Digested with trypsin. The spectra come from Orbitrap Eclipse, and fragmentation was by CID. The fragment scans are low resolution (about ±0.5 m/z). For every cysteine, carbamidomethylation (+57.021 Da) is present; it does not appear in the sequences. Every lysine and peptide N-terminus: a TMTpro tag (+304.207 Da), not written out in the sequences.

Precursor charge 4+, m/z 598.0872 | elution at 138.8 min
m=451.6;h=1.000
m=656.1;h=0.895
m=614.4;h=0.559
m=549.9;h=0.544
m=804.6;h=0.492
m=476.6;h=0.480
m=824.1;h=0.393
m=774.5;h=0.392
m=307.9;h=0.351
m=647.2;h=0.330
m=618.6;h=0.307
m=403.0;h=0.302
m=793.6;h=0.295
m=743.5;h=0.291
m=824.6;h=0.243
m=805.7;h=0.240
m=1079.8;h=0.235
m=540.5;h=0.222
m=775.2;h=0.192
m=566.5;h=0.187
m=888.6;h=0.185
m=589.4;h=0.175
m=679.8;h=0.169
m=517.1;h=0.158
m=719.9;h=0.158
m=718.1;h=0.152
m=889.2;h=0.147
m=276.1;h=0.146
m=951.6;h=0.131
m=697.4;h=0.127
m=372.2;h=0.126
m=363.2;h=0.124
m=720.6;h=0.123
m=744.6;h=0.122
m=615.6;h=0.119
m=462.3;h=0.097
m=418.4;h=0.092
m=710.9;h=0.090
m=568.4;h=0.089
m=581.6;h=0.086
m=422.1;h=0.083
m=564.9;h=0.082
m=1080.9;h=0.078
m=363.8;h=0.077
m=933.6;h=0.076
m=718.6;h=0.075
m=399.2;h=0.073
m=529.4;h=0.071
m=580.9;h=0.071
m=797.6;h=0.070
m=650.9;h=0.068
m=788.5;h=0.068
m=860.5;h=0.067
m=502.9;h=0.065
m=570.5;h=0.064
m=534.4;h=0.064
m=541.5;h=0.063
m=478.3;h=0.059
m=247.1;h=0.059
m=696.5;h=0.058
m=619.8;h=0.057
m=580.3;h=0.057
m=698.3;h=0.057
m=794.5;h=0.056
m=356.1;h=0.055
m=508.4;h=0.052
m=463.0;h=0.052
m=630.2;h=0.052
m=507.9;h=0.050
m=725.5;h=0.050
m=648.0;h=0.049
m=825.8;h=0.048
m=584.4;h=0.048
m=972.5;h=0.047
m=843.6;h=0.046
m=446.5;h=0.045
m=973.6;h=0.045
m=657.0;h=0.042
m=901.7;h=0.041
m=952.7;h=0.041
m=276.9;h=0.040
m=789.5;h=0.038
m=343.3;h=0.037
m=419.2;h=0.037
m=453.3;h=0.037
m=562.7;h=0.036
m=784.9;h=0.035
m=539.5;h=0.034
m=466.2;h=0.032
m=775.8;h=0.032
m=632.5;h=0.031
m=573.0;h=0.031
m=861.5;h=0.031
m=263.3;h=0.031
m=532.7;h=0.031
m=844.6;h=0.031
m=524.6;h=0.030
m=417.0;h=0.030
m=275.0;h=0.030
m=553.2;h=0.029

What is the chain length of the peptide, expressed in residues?
Residue count: 14.

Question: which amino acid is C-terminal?
Lysine, i.e. K.

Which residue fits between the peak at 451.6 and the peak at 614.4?
Gap 162.8: tyrosine (Y), residue mass 163.1.

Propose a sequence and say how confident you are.
ISLWFQPEELVEYK
Reliability: near certain, 99%
Next best: none

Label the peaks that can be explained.
451.6 is y1; 614.4 is y2; 307.9 is y2^2; 743.5 is y3; 372.2 is y3^2; 422.1 is y4^2; 656.1 is y8^2; 719.9 is y9^2; 793.6 is y10^2; 418.4 is b1; 618.6 is b3; 804.6 is b4; 403.0 is b4^2; 951.6 is b5; 476.6 is b5^2; 1079.8 is b6; 718.1 is b9^2; 774.5 is b10^2; 824.1 is b11^2; 888.6 is b12^2; 744.6 is y3 13C; 805.7 is b4 13C; 952.7 is b5 13C; 1080.9 is b6 13C

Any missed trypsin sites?
None.

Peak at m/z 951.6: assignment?
That's b5 at m/z 951.6, in other words the first 5 residues (ISLWF), charge 1+.

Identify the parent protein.
Nucleoside diphosphate kinase A (Nme1, P15532), residues 130 to 143.

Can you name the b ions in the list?
b1, b3, b4, b5, b6, b9, b10, b11 and b12.